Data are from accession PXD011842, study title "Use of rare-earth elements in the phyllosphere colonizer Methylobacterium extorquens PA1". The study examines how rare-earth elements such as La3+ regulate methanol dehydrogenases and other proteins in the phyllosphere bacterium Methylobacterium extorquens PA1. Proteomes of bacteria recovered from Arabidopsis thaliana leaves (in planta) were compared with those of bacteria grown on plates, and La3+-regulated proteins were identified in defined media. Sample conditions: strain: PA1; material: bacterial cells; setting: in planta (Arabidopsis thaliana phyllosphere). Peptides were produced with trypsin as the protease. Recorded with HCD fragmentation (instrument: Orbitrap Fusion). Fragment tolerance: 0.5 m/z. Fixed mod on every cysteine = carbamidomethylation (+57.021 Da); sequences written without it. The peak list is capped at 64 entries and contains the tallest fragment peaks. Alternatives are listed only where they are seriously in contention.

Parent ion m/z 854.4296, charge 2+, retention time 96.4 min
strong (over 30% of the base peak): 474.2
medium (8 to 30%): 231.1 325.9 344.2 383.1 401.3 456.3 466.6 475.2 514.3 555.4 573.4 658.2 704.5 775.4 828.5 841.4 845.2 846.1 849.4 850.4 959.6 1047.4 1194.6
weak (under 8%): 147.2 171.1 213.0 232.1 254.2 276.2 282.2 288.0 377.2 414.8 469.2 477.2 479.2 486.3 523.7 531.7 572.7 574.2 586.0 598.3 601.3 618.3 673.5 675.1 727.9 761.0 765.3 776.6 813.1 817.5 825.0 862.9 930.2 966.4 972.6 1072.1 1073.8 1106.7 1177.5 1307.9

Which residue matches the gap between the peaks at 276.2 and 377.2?
The gap equals 101.0 and corresponds to threonine (T), which has a residue mass of 101.0.

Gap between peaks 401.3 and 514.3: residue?
Gap: 113.0 | Match: leucine or isoleucine (L/I) | Residue mass: 113.1

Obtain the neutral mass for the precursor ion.
From (m/z − 1.00728) × 2 we get 1706.845 Da.

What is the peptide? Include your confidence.
GLTELFDEVMVPTEK - 99%

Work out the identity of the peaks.
  474.2 y4
  456.3 y4-H2O
  1047.4 y9
  704.5 y6
  383.1 b4-H2O
  1194.6 y10
  475.2 y4 isotope
  401.3 b4
  573.4 y5
  555.4 y5-H2O
  514.3 b5
  147.2 y1
  1177.5 y10-NH3
  486.3 a5
  171.1 b2
  276.2 y2
  377.2 y3
  254.2 b3-H2O

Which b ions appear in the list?
b2, b4 and b5.

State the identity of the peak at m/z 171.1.
The peak at m/z 171.1 is b2: the first 2 residues (GL), charge 1+.